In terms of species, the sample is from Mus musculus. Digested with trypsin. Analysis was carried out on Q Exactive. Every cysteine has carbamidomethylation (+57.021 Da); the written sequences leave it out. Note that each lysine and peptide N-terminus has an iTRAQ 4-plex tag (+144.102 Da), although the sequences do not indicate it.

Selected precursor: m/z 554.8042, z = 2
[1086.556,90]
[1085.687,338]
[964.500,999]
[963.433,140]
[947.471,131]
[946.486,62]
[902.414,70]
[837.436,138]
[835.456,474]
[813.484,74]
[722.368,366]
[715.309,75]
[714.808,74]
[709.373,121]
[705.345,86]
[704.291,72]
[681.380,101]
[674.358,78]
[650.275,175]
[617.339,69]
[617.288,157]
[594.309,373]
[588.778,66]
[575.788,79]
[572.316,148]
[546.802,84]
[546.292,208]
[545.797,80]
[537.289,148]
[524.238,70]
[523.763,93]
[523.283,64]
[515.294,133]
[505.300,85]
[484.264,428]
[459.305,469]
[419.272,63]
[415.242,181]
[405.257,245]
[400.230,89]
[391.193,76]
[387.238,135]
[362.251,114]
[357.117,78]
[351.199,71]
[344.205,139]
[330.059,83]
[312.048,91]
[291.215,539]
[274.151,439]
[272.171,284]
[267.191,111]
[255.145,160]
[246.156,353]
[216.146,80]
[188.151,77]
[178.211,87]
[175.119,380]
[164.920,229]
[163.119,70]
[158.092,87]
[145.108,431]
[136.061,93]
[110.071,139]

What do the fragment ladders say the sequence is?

A precursor at m/z 554.8042 with charge 2+ means a neutral mass of 1107.594 Da.

y series (read from the C-terminus; start 19.018, water plus a proton):
y1 175.119: +156.101 = R
y2 272.171: +97.052 = P
y3 400.230: +128.059 = Q
y4 537.289: +137.059 = H
y5 594.309: +57.020 = G
y6 722.368: +128.059 = Q
y7 835.456: +113.088 = L/I
What remains between the final y ion and the whole peptide (MH+)? 273.15 = E with the terminal +144.10

b-ion series, N-terminus onward, starting at 1.007 (a proton):
b1 274.151: +273.144 = E with the terminal +144.10
b2 387.238: +113.087 = L/I
b3 515.294: +128.056 = Q
b4 572.316: +57.022 = G
b5 709.373: +137.057 = H
b6 837.436: +128.063 = Q
From: last b ion; to: whole peptide (MH+ - H2O); difference: 253.15 = a gap that may be P + R (this step gives no order)

This spectrum was matched to EIQGHQPR, which has a computed mass of 1107.591 Da. Caveat: nothing in these steps tells L from I.

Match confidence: 99%
Ions assigned: 110.07: imm(H), 145.11: cleaved tag, 158.09: y(1)-NH3, 175.12: y(1), 246.16: a(1), 255.15: y(2)-NH3, 272.17: y(2), 274.15: b(1), 387.24: b(2), 400.23: y(3), 515.29: b(3), 537.29: y(4), 545.80: precursor-H2O²⁺, 546.29: precursor-NH3²⁺, 572.32: b(4), 594.31: y(5), 681.38: a(5), 705.35: y(6)-NH3, 709.37: b(5), 722.37: y(6), 835.46: y(7), 837.44: b(6)